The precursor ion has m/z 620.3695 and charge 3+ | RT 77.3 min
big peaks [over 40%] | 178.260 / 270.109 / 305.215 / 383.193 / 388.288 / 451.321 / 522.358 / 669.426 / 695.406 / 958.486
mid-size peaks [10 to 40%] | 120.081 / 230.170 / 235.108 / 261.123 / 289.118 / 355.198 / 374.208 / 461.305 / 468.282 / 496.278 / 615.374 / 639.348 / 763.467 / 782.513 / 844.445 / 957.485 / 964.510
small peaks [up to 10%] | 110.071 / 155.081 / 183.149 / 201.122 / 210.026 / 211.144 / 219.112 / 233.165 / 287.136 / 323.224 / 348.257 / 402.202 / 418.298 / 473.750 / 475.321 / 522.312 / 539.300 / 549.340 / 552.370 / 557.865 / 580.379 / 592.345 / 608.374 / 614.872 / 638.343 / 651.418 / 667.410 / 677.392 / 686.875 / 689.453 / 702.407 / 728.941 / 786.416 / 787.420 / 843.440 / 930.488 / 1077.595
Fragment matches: 451.32 y(1) +K[TMTpro], 522.36 y(2) +A, 669.43 y(3) +F, 782.51 y(4) +I, 695.41 b(3) +DFK[TMTpro], 964.51 b(6) +PGD, 1077.60 b(7) +L, 539.30 b(7) 2+, 651.42 y(3)-H2O, 677.39 b(3)-H2O, 473.75 b(6)-H2O 2+, 235.11 a(2), 667.41 a(3), 270.11 int PGD, 383.19 int PGDL, 496.28 int PGDLI, 702.41 int K[TMTpro]PGD, 120.08 immonium F, 305.22 cleaved tag
Likeliest peptide: DFK[TMTpro]PGDLIFAK[TMTpro] (0.99)
PTMs: a TMTpro tag on K3 and a TMTpro tag on K11; Chemical formula: C76[13C]14H141N15[15N]4O22; Theoretical neutral mass: 1858.0850 Da; Intensity explained: 53%; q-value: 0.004; From protein: PC4 and SFRS1-interacting protein (Psip1, Q99JF8); Protein positions: 4-14; Order not fixed by the main ion series: D1-K3, P4-D6

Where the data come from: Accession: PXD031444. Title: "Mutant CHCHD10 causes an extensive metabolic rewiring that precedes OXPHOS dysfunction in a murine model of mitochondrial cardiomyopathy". Sample organism: Mus musculus. Recorded for this sample: material: heart. Protease: trypsin. MS instrument: Orbitrap Fusion Lumos | fragmentation: HCD.